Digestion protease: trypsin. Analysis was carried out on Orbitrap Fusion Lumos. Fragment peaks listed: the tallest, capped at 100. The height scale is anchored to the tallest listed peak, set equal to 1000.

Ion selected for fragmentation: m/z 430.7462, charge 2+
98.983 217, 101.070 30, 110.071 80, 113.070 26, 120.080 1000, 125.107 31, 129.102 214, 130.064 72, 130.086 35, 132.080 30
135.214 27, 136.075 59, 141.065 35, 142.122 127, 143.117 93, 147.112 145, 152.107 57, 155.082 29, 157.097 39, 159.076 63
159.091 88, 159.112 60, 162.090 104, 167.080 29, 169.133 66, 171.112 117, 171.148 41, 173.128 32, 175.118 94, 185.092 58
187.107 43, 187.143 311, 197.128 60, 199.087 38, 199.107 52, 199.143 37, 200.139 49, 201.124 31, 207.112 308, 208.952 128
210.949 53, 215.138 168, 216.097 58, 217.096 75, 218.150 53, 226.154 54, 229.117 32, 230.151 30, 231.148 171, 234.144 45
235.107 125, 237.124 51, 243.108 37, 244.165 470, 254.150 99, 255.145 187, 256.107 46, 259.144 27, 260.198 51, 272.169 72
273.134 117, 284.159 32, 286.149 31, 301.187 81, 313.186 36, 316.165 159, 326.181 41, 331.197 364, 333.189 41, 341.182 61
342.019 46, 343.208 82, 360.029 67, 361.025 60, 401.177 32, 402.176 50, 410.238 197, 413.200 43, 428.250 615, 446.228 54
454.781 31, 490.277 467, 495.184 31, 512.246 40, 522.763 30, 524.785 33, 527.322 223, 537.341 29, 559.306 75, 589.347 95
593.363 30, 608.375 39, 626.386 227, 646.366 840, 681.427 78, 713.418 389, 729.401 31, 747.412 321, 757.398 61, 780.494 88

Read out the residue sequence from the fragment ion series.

Precursor m/z = 430.7462, charge = 2+, neutral mass = 859.478 Da.

y ladder from the C-terminus, baseline water + proton = 19.018:
y1 147.112: +128.094 = K
y2 244.165: +97.053 = P
y3 331.197: +87.032 = S
y4 428.250: +97.053 = P
y5 527.322: +99.072 = V
y6 626.386: +99.064 = V
y7 713.418: +87.032 = S
From the end of the y ladder to the whole peptide (MH+): 147.07 = F

Peptide matched to the spectrum: FSVVPSPK, computed mass 859.480 Da.

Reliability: 99%
Peak labels: [(120.080, "imm F"), (129.102, "y1-H2O"), (130.086, "y1-NH3"), (147.112, "y1"), (207.112, "a2"), (217.096, "b2-H2O"), (226.154, "y2-H2O"), (235.107, "b2"), (244.165, "y2"), (284.159, "VPS internal"), (313.186, "y3-H2O"), (316.165, "b3-H2O"), (331.197, "y3"), (410.238, "y4-H2O"), (428.250, "y4"), (527.322, "y5"), (608.375, "y6-H2O"), (626.386, "y6"), (713.418, "y7")]